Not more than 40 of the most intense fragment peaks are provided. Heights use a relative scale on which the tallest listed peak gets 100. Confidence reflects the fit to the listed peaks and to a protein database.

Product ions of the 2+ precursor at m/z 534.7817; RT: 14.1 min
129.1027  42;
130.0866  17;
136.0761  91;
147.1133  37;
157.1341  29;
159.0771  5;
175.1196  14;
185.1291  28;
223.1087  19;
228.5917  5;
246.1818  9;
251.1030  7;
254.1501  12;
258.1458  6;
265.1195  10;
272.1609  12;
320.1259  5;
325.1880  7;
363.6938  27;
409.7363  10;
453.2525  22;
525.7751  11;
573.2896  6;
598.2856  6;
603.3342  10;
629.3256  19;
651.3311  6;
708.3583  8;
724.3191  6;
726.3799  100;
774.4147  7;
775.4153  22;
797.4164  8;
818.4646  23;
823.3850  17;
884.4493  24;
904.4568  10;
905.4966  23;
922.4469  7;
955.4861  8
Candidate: YSSKEEVVK
Estimated confidence: high
Alternatives: none found
Modifications: none
Error: -1.0 ppm
Share of listed intensity explained: 49%
Protein match: Trinucleotide repeat-containing gene 6A protein (TNRC6A, Q8NDV7)
Neutral mass: 1067.549 Da
Annotation: 129.1027 = y1-H2O, 130.0866 = y1-NH3, 136.0761 = imm Y, 147.1133 = y1, 223.1087 = a2, 246.1818 = y2, 251.1030 = b2, 258.1458 = int(KE), 320.1259 = b3-H2O, 409.7363 = y7++, 453.2525 = y8++, 525.7751 = prec-H2O++, 603.3342 = y5, 724.3191 = b6, 818.4646 = y7, 823.3850 = b7, 905.4966 = y8, 922.4469 = b8

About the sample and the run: Sample species: Homo sapiens. The study characterises the protein content of stress granules in a neural human cell model carrying wild-type FUS or the ALS-linked FUS P525L mutant. Stress granules induced by arsenite were immunoprecipitated through GFP-tagged G3BP1, with beads-only controls, in triplicate. Experimental condition: material: stress granule immunoprecipitate; genotype: FUS P525L; treatment: anti-GFP pull-down (GFP-G3BP1); stress: sodium arsenite 0.5 mM. Proteins were cut into peptides with trypsin. Fragmentation by HCD; spectra measured on Orbitrap Exploris 480.